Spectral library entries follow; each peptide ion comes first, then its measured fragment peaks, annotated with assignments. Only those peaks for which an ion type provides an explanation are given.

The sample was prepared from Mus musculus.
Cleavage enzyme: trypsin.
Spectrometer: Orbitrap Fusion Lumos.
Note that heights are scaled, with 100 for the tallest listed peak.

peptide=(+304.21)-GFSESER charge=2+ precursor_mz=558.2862
[112.09, 5.9] immonium R-NH3;[120.08, 6.6] immonium F;[158.09, 16.7] y1-NH3
[175.12, 80.6] y1;[286.10, 3.3] int. SES-H2O;[287.13, 7.9] y2-NH3
[304.11, 3.8] int. SES;[304.16, 6.7] y2;[305.21, 16.4] cleaved tag
[362.24, 9.7] b1;[374.17, 11.9] y3-NH3;[391.19, 40.3] y3
[481.31, 6.8] a2;[509.30, 17.3] b2;[520.24, 5.9] y4
[549.28, 4.0] prec-H2O++;[568.34, 3.5] a3;[578.33, 7.6] b3-H2O
[590.24, 4.2] y5-NH3;[596.34, 16.0] b3;[607.27, 7.3] y5
[697.38, 7.1] a4;[707.37, 3.5] b4-H2O;[725.38, 23.7] b4
[737.31, 2.1] y6-NH3;[754.34, 5.4] y6;[784.41, 3.3] a5
[794.40, 6.1] b5-H2O;[812.41, 11.3] b5;[1115.56, 100.0] prec
Estimated probability: 99%

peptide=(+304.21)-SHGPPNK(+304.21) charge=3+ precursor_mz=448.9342
[110.07, 25.6] immonium H;[226.16, 2.6] y1++;[256.15, 3.7] b2-H2O++
[305.21, 100.0] cleaved tag;[323.20, 1.9] y3-NH3++;[331.71, 8.1] y3++
[364.25, 5.7] a1;[380.24, 7.0] y4++;[392.25, 31.2] b1
[451.32, 80.2] y1;[501.31, 46.5] a2;[511.29, 4.1] b2-H2O
[529.30, 38.4] b2;[548.34, 3.7] y2-NH3;[558.33, 2.8] a3
[565.36, 16.1] y2;[586.33, 35.5] b3;[645.39, 1.7] y3-NH3
[662.41, 28.0] y3;[759.47, 2.7] y4;[816.49, 1.5] y5
Estimated probability: 99%

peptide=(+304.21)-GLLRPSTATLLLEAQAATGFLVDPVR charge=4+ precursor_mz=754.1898
[120.08, 7.3] immonium F;[155.08, 1.8] int. TA-H2O;[169.13, 1.4] int. PV-CO
[173.09, 1.2] int. TA;[175.12, 6.9] y1;[197.13, 1.8] int. PV
[199.18, 1.1] int. LL-CO;[200.10, 4.4] int. AQ;[212.10, 1.4] int. ATG-H2O
[215.14, 1.7] int. TL;[227.18, 1.4] int. LL;[230.11, 1.2] int. ATG
[243.13, 3.9] int. LE;[271.14, 1.4] int. AQA;[305.21, 1.8] cleaved tag
[306.14, 1.4] int. TGF;[353.23, 1.5] y3-H2O;[354.21, 4.2] y3-NH3
[371.24, 43.2] y3;[469.24, 1.7] y4-NH3;[475.32, 1.1] b2
[486.27, 5.0] y4;[585.34, 5.7] y5;[698.42, 7.2] y6
[845.49, 6.6] y7;[902.51, 17.0] y8;[1003.56, 15.2] y9
[1056.58, 2.5] y10-H2O;[1074.59, 13.4] y10;[1100.68, 2.5] b8
[1127.62, 2.3] y11-H2O;[1145.63, 9.4] y11;[1173.73, 1.7] a9
[1183.71, 9.4] b9-H2O;[1201.72, 21.5] b9;[1256.66, 1.4] y12-NH3
[1273.69, 2.1] y12;[1286.81, 8.8] a10;[1296.80, 5.0] b10-H2O
[1314.81, 69.1] b10;[1344.73, 1.3] y13;[1399.89, 6.1] a11
[1427.89, 100.0] b11;[1540.97, 42.6] b12;[1642.02, 2.7] a13
[1670.02, 46.4] b13;[1741.05, 18.0] b14;[1869.11, 4.3] b15
[1940.15, 6.4] b16
Estimated probability: 99%

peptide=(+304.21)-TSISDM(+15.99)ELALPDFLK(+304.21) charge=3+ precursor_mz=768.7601
[120.08, 24.7] immonium F;[185.09, 9.1] int. PD-CO;[211.14, 4.4] int. LP
[213.09, 27.0] int. PD;[259.07, 5.4] int. M(+15.99)E-H2O;[263.07, 5.9] int. DM(+15.99)
[277.08, 14.6] int. M(+15.99)E;[305.21, 21.0] cleaved tag;[350.10, 10.7] int. SDM(+15.99)
[360.15, 11.7] int. PDF;[392.11, 5.9] int. DM(+15.99)E;[406.26, 9.1] b1
[451.32, 100.0] y1;[465.30, 7.0] a2;[479.14, 5.1] int. SDM(+15.99)E
[493.29, 17.6] b2;[564.40, 28.0] y2;[578.38, 9.5] a3
[588.37, 6.3] b3-H2O;[606.38, 49.2] b3;[693.41, 18.5] b4
[711.47, 26.3] y3;[790.42, 6.4] b5-H2O;[808.44, 61.2] b5
[826.50, 15.8] y4;[923.55, 63.8] y5;[955.47, 34.5] b6
[1020.51, 27.9] b7-CH4SO;[1084.51, 58.0] b7;[1133.60, 15.9] b8-CH4SO
[1197.59, 4.9] b8;[1204.64, 10.1] b9-CH4SO;[1268.64, 4.5] b9
Estimated probability: 99%

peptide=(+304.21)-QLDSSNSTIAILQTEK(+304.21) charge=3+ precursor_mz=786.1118
[157.13, 5.7] int. IA-CO;[184.07, 4.7] int. SN-H2O;[185.13, 4.6] int. IA
[187.14, 4.1] int. TI-CO;[202.08, 4.3] int. SN;[213.09, 6.7] int. TE-H2O
[215.14, 5.0] int. TI;[231.10, 4.2] int. TE;[305.21, 41.2] cleaved tag
[433.27, 34.2] b1;[451.32, 100.0] y1;[546.36, 25.0] b2
[562.35, 9.1] y2-H2O;[580.36, 39.7] y2;[661.38, 62.2] b3
[681.41, 36.9] y3;[730.40, 7.8] b4-H2O;[748.42, 25.9] b4
[791.45, 13.0] y4-H2O;[792.44, 14.4] y4-NH3;[809.47, 17.1] y4
[817.44, 20.9] b5-H2O;[835.45, 23.3] b5;[904.54, 4.9] y5-H2O
[922.55, 18.9] y5;[949.49, 25.4] b6;[1018.51, 11.9] b7-H2O
[1036.52, 11.9] b7;[1119.56, 57.6] b8-H2O;[1137.57, 30.1] b8
[1232.64, 7.9] b9-H2O;[1250.65, 8.6] b9;[1321.69, 18.8] b10
Estimated probability: 99%